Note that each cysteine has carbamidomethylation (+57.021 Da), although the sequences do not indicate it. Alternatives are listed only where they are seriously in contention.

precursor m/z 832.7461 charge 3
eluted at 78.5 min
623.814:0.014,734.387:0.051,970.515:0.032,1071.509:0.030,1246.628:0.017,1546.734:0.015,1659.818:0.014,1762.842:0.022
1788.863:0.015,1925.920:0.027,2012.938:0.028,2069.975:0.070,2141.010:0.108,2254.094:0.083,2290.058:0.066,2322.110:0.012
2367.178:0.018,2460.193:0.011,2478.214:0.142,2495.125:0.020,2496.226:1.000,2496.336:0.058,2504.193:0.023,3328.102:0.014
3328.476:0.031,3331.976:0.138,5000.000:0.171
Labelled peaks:
734.387 y6+
970.515 y8+ +HV
1246.628 y10+ +FE
623.814 y10++
1546.734 y13+ +GQD
1659.818 y14+ +L
1788.863 y15+ +E
1925.920 y16+ +H
2012.938 y17+ +S
2069.975 y18+ +G
2141.010 y19+ +A
2254.094 y20+ +I
2367.178 y21+ +L
1762.842 b16+
2322.110 b21+
2496.226 precursor+
Possible sequences:
- ELIAGSHELGQDFEHVSMLLDR	very strong, 99%
Modified residues: none
Molecular formula: C108H170N30O36S
Theoretical neutral mass: 2495.2115 Da
Precursor error: +2.0 ppm
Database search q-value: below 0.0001
Stretches of unproven order: G10-D12, F13-E14, H15-V16, S17-D21

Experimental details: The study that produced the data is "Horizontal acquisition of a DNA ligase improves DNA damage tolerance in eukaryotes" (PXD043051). Species: Adineta vaga. Conditions of this sample: material: whole animal soluble protein extract. Proteins were cut into peptides with trypsin. The data come from timsTOF Pro.